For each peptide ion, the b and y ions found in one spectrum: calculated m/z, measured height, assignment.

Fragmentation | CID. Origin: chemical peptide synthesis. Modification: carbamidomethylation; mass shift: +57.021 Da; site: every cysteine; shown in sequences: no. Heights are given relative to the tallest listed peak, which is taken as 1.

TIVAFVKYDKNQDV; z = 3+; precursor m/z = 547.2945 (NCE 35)
215.139/0.12 b2
233.113/0.01 y2
302.158/0.01 y5(2+)
314.207/0.02 b3
361.172/0.01 y3
380.242/0.01 b7(2+)
385.245/0.01 b4
441.204/0.01 y7(2+)
475.215/0.01 y4
505.251/0.02 y8(2+)
519.287/0.02 b9(2+)
532.313/0.01 b5
554.785/0.01 y9(2+)
583.334/0.01 b10(2+)
603.310/0.01 y5
628.320/0.10 y10(2+)
631.381/0.01 b6
640.356/0.01 b11(2+)
663.838/0.27 y11(2+)
704.385/0.03 b12(2+)
713.372/1.00 y12(2+)
718.337/0.01 y6
759.476/0.01 b7
761.899/0.06 b13(2+)
769.914/0.01 y13(2+)
881.400/0.02 y7
922.540/0.01 b8
1009.495/0.01 y8
1108.563/0.01 y9

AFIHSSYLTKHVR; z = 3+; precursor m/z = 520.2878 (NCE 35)
175.119/0.03 y1
206.127/0.05 y3(2+)
219.113/0.14 b2
235.132/0.01 b4(2+)
270.174/0.01 y4(2+)
274.187/0.03 y2
278.648/0.01 b5(2+)
320.698/0.04 y5(2+)
322.164/0.01 b6(2+)
332.197/0.03 b3
377.240/0.02 y6(2+)
411.246/0.22 y3
458.772/0.01 y7(2+)
460.237/0.01 b8(2+)
469.256/0.08 b4
502.288/0.37 y8(2+)
510.761/0.10 b9(2+)
539.341/0.06 y4
545.804/0.36 y9(2+)
556.288/0.02 b5
574.809/0.01 b10(2+)
614.333/1.00 y10(2+)
640.389/0.10 y5
643.320/0.02 b6
643.338/0.02 b11(2+)
670.875/0.64 y11(2+)
692.872/0.02 b12(2+)
744.410/0.03 y12(2+)
753.473/0.02 y6
806.383/0.03 b7
916.536/0.02 y7
919.467/0.03 b8
1003.568/0.04 y8
1020.515/0.02 b9
1090.600/0.03 y9
1148.610/0.01 b10
1227.659/0.01 y10

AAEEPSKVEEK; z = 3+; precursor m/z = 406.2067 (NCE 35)
143.081/0.07 b2
147.113/0.02 y1
203.103/0.01 y3(2+)
252.637/0.01 y4(2+)
272.124/0.01 b3
276.155/0.04 y2
357.177/0.01 b7(2+)
360.200/0.01 y6(2+)
471.232/0.02 b9(2+)
473.248/0.05 y8(2+)
498.219/0.01 b5
504.266/0.01 y4
535.754/0.01 b10(2+)
537.769/1.00 y9(2+)
573.288/0.22 y10(2+)
585.251/0.01 b6
632.361/0.01 y5
713.346/0.10 b7
719.393/0.01 y6
812.415/0.01 b8
816.446/0.01 y7
941.457/0.01 b9

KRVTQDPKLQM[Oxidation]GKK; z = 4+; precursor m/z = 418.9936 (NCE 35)
128.762/0.05 b3(3+)
143.105/0.01 b2(2+)
147.113/0.03 y1
192.640/0.01 b3(2+)
205.131/0.01 b5(3+)
240.136/0.01 y4(2+)
243.163/0.01 b4(2+)
243.473/0.01 b6(3+)
275.824/0.03 b7(3+)
283.506/0.01 y7(3+)
304.165/0.01 y5(2+)
307.193/0.01 b5(2+)
315.857/0.62 y8(3+)
332.229/0.01 y3
354.199/0.01 y9(3+)
356.217/0.49 b9(3+)
360.707/0.03 y6(2+)
364.706/0.51 b6(2+)
384.272/0.01 b3
398.903/0.59 b10(3+)
413.233/0.01 b7(2+)
424.755/0.02 y7(2+)
447.915/0.01 b11(3+)
466.922/0.01 b12(3+)
473.281/1.00 y8(2+)
477.280/0.02 b8(2+)
479.265/0.01 y4
485.319/0.01 b4
509.621/0.18 b13(3+)
515.624/0.13 y13(3+)
530.795/0.06 y9(2+)
533.822/0.01 b9(2+)
594.824/0.01 y10(2+)
597.851/0.01 b10(2+)
607.323/0.01 y5
613.378/0.01 b5
645.348/0.01 y11(2+)
671.369/0.03 b11(2+)
699.880/0.05 b12(2+)
720.407/0.02 y6
728.405/0.09 b6
825.458/0.01 b7
848.502/0.01 y7
945.555/0.01 y8

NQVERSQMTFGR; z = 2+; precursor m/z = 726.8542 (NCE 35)
232.140/0.07 y2
243.109/0.24 b2
342.177/0.14 b3
357.680/0.07 b6(2+)
370.181/0.04 y6(2+)
379.209/0.13 y3
471.220/0.06 b4
480.257/0.25 y4
491.748/1.00 y8(2+)
556.269/0.10 y9(2+)
605.803/0.20 y10(2+)
611.288/0.25 b10(2+)
611.297/0.25 y5
627.321/0.26 b5
669.833/0.27 y11(2+)
714.353/0.21 b6
739.356/0.18 y6
826.388/0.56 y7
842.411/0.17 b7
973.452/0.16 b8
982.489/0.10 y8
1074.500/0.20 b9
1111.531/0.02 y9
1210.600/0.09 y10
1221.568/0.14 b10
1278.590/0.23 b11

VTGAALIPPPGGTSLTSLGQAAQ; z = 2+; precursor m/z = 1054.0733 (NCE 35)
329.182/0.01 b4
400.219/0.01 b5
417.209/0.01 y4
474.231/0.01 y5
513.303/0.07 b6
587.315/0.01 y6
626.387/0.47 b7
674.347/0.01 y7
723.440/0.01 b8
775.394/0.01 y8
820.493/0.01 b9
888.479/0.01 y9
917.545/0.01 b10
974.567/0.01 b11
975.511/0.01 y10
1031.588/0.01 b12
1076.558/0.01 y11
1132.636/0.01 b13
1133.580/0.01 y12
1190.601/0.01 y13
1219.668/0.01 b14
1287.654/0.01 y14
1332.752/0.01 b15
1384.707/0.01 y15
1433.800/0.01 b16
1481.759/1.00 y16
1520.832/0.01 b17
1594.844/0.02 y17
1633.916/0.02 b18
1690.937/0.01 b19
1707.928/0.01 y18
1778.965/0.01 y19
1818.996/0.01 b20
1850.002/0.01 y20
1890.033/0.01 b21
1961.070/0.01 b22

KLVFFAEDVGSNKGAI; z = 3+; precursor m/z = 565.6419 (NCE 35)
203.139/0.01 y2
242.186/0.01 b2
260.160/0.01 y3
295.169/0.01 y6(2+)
318.199/0.01 b5(2+)
323.680/0.03 y7(2+)
341.255/0.02 b3
353.718/0.01 b6(2+)
373.214/0.02 y8(2+)
388.255/0.01 y4
418.239/0.01 b7(2+)
430.727/0.01 y9(2+)
475.753/0.05 b8(2+)
488.323/0.03 b4
495.249/0.01 y10(2+)
502.298/0.05 y5
525.287/0.21 b9(2+)
530.767/0.01 y11(2+)
553.798/0.14 b10(2+)
589.330/0.08 y6
597.314/0.02 b11(2+)
604.301/0.01 y12(2+)
635.392/0.02 b5
646.352/0.37 y7
654.335/0.01 b12(2+)
677.836/0.01 y13(2+)
706.429/0.02 b6
718.383/0.06 b13(2+)
727.370/0.01 y14(2+)
745.420/0.01 y8
746.893/0.11 b14(2+)
782.412/1.00 b15(2+)
835.471/0.03 b7
860.447/0.01 y9
950.498/0.13 b8
989.490/0.01 y10
1049.567/0.03 b9
1060.527/0.01 y11
1106.588/0.01 b10
1307.663/0.01 b12
1435.758/0.01 b13

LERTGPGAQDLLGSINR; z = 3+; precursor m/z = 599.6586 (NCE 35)
175.119/0.01 y1
200.121/0.01 b3(2+)
243.134/0.01 b2
245.143/0.01 y4(2+)
273.653/0.01 y5(2+)
279.156/0.01 b5(2+)
289.162/0.04 y2
330.195/0.01 y6(2+)
356.193/0.01 b7(2+)
386.737/0.01 y7(2+)
391.711/0.02 b8(2+)
399.235/0.02 b3
402.246/0.06 y3
444.251/0.01 y8(2+)
455.741/0.09 b9(2+)
489.278/0.15 y4
500.283/0.01 b4
508.280/0.03 y9(2+)
513.254/0.17 b10(2+)
543.799/0.01 y10(2+)
546.299/1.00 y5
557.304/0.02 b5
569.796/0.52 b11(2+)
572.309/0.02 y11(2+)
620.836/0.01 y12(2+)
626.338/0.82 b12(2+)
649.347/0.01 y13(2+)
654.849/0.13 b13(2+)
659.383/0.42 y6
698.365/0.08 b14(2+)
699.870/0.02 y14(2+)
711.378/0.01 b7
754.907/0.07 b15(2+)
772.468/0.06 y7
777.921/0.03 y15(2+)
782.416/0.05 b8
811.928/0.04 b16(2+)
842.442/0.01 y16(2+)
887.495/0.08 y8
910.474/0.02 b9
1015.553/0.01 y9
1025.501/0.03 b10
1086.590/0.01 y10
1138.585/0.02 b11

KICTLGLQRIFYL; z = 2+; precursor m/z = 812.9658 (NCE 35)
242.186/0.01 b2
295.165/0.04 y2
337.189/0.01 b6(2+)
402.217/0.02 b3
420.242/0.01 y6(2+)
442.234/0.02 y3
457.760/0.01 b8(2+)
476.784/0.01 y7(2+)
503.265/0.02 b4
505.295/0.01 y8(2+)
535.811/0.16 b9(2+)
555.318/0.02 y4
561.837/0.01 y9(2+)
592.353/0.15 b10(2+)
612.361/0.02 y10(2+)
616.349/0.11 b5
665.887/0.43 b11(2+)
673.370/0.07 b6
692.376/0.02 y11(2+)
711.419/0.17 y5
747.419/1.00 b12(2+)
748.918/0.07 y12(2+)
786.454/0.10 b7
839.477/0.21 y6
914.513/0.08 b8
952.561/0.14 y7
1009.583/0.75 y8
1070.614/0.09 b9
1122.667/0.20 y9
1183.698/0.12 b10
1223.715/0.19 y10
1330.766/0.06 b11
1383.745/0.36 y11
1493.830/0.01 b12
1496.829/0.13 y12

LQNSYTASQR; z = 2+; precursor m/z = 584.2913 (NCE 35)
175.119/0.01 y1
242.150/0.31 b2
303.178/0.03 y2
356.193/0.05 b3
363.182/0.01 y6(2+)
390.210/0.17 y3
443.225/0.08 b4
461.247/0.18 y4
463.720/0.02 y8(2+)
527.749/0.09 y9(2+)
562.294/0.37 y5
606.288/0.08 b5
707.336/0.05 b6
725.358/0.24 y6
778.373/0.06 b7
812.390/0.22 y7
865.405/0.01 b8
926.433/1.00 y8
993.464/0.03 b9
1054.491/0.01 y9

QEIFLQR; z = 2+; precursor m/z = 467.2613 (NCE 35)
175.119/0.17 y1
258.108/0.12 b2
303.178/0.76 y2
338.711/0.30 y5(2+)
371.193/0.08 b3
403.232/0.01 y6(2+)
416.262/1.00 y3
518.261/0.01 b4
563.330/0.86 y4
631.345/0.03 b5
676.414/0.28 y5
759.404/0.02 b6
805.457/0.02 y6

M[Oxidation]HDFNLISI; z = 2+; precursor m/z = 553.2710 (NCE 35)
219.134/0.46 y2
274.102/0.01 b4(2+)
285.102/0.01 b2
332.218/0.06 y3
387.666/0.02 b6(2+)
400.129/0.01 b3
444.208/0.24 b7(2+)
479.753/0.18 y8(2+)
487.724/0.72 b8(2+)
547.197/0.01 b4
559.345/0.01 y5
661.240/0.03 b5
706.413/0.01 y6
774.324/0.19 b6
821.440/0.01 y7
887.408/1.00 b7
958.499/0.01 y8
974.440/0.08 b8